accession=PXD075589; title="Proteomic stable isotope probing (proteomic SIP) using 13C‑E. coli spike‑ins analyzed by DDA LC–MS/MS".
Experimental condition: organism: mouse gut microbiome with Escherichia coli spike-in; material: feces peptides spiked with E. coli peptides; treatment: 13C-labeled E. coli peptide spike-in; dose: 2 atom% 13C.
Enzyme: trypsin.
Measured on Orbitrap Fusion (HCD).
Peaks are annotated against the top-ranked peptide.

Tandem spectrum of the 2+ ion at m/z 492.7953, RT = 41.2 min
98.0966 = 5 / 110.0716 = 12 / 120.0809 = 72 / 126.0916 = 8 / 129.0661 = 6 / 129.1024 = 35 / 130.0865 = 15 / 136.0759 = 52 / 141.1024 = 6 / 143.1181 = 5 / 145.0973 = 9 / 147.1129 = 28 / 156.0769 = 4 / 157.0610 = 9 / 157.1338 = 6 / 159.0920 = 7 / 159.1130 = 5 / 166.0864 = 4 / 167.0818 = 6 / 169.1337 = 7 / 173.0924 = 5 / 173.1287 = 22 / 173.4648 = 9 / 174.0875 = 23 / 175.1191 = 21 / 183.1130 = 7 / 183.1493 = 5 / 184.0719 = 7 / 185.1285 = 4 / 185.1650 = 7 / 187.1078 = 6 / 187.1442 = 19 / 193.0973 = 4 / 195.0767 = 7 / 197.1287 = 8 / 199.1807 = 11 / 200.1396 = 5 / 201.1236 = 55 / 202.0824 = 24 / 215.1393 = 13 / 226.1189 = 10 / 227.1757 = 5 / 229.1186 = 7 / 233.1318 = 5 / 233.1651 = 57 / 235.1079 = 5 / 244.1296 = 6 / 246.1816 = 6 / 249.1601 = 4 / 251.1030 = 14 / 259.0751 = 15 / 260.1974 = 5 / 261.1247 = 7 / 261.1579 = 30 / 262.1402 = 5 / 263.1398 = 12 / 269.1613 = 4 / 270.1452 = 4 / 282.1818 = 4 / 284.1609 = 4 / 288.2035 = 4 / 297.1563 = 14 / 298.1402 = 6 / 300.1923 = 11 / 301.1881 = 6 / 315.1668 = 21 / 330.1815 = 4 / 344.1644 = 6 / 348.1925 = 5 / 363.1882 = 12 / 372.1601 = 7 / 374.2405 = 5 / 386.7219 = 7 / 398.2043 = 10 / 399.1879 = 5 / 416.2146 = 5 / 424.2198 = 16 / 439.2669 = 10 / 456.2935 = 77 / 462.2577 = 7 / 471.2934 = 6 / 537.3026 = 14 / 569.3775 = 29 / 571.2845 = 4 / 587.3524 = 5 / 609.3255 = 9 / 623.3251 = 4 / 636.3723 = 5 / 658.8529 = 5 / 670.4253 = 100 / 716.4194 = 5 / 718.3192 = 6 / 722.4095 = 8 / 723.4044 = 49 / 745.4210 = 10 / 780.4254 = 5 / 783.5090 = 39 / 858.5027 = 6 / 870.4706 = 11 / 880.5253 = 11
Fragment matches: 670.4253 y6, 456.2935 y4, 783.5090 y7, 569.3775 y5, 202.0824 b2, 174.0875 a2, 315.1668 b3, 175.1191 y1, 297.1563 b3-H2O, 439.2669 y4-NH3, 398.2043 b4-H2O, 609.3255 b6-NH3, 184.0719 b2-H2O, 298.1402 b3-NH3, 416.2146 b4, 399.1879 b4-NH3, 288.2035 y2, 282.1818 LPA internal
Top hit: NSLTLPALR
Probability correct: 99%
Next best: none close
PTMs: none | Elemental formula: C43H77N13O13 | Calculated monoisotopic mass: 983.5764 Da | Precursor error: -0.3 ppm | Explained intensity: 30% | Bonds covered: 6 of 8 | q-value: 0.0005 | Measured neutral mass: 983.576 Da | Cleavage: one end was not made by the enzyme | Order not fixed by the main ion series: N1-S2, P6-A7